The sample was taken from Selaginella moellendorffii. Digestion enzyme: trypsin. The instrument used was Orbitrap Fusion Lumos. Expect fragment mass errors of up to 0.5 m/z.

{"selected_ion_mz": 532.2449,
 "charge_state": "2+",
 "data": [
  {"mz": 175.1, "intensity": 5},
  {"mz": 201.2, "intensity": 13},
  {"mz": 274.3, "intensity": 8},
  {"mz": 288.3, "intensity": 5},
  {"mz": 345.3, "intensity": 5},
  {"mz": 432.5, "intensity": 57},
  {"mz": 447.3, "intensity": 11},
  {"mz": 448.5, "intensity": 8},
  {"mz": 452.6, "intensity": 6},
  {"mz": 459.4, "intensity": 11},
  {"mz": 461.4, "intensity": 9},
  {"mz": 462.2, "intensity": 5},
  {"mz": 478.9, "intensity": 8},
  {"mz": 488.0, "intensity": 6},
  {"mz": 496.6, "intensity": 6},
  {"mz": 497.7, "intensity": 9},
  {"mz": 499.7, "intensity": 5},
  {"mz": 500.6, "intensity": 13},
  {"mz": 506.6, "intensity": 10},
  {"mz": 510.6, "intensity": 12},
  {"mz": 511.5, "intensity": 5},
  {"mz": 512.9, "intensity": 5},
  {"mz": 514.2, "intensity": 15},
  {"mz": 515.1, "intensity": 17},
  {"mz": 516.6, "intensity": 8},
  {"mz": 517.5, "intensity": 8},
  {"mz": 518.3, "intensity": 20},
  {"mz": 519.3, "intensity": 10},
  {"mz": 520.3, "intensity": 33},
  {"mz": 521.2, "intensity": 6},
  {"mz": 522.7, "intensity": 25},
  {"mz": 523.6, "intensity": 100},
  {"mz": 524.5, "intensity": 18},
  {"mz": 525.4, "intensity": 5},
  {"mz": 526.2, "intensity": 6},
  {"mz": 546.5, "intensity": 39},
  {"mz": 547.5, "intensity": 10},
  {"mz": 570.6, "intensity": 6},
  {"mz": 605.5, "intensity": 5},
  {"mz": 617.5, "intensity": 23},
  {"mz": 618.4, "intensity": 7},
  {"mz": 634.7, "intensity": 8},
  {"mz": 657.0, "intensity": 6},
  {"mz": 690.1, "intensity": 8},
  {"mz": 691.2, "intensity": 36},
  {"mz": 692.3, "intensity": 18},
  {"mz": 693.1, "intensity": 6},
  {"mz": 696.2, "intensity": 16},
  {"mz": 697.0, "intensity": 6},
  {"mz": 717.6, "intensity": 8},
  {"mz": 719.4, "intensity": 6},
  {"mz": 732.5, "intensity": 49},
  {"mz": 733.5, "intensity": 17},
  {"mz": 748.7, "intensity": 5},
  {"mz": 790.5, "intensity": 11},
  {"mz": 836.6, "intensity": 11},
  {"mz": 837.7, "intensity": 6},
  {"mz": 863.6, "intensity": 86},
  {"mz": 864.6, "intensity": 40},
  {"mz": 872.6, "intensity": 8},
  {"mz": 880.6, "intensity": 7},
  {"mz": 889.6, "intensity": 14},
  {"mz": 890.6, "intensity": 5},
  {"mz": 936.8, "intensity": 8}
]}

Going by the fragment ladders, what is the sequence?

The uncharged mass of the precursor at m/z 532.2449 (2+) is 1062.475 Da.

From the C-terminus, the y series, with water plus one proton (19.018) as its origin:
y1 175.1: +156.1 = R
y2 274.3: +99.2 = V
y3 345.3: +71.0 = A
y4 459.4: +114.1 = N
y5 546.5: +87.1 = S
y6 617.5: +71.0 = A
y7 732.5: +115.0 = D
y8 863.6: +131.1 = M
Spacing between the final y ion and MH+: 199.9 = a gap that may be A + E, or C + P, or L/I + S, or T + V (this step gives no order)

For the b series, read from the N-terminus and start from a proton (1.007):
b2 201.2: +200.2 = a gap that may be A + E, or C + P, or L/I + S, or T + V (this step gives no order)
b4 447.3: +246.1 = a gap that may be D + M, or F + V, or M(+15.99) + V (this step gives no order)
b5 518.3: +71.0 = A
b6 605.5: +87.2 = S
b7 719.4: +113.9 = N
b8 790.5: +71.1 = A
b9 889.6: +99.1 = V
Last b ion to whole peptide (MH+, less water): 155.9 = R

So far the sequence reads <200.2>MDASNAVR, with masses in place of the unread parts.

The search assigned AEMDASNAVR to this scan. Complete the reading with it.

200.2: AE, 200.080 by calculation
Peptide mass: 1062.476 Da (calculated).

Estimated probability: 0.99
Ion assignments: 175.1 (y1+), 201.2 (b2+), 274.3 (y2+), 345.3 (y3+), 432.5 (y8++), 447.3 (b4+), 459.4 (y4+), 518.3 (b5+), 523.6 (p-H2O++), 546.5 (y5+), 547.5 (y5+ isotope), 605.5 (b6+), 617.5 (y6+), 618.4 (y6+ isotope), 719.4 (b7+), 732.5 (y7+), 733.5 (y7+ isotope), 790.5 (b8+), 863.6 (y8+), 864.6 (y8+ isotope), 872.6 (b9-NH3+), 889.6 (b9+), 890.6 (b9+ isotope)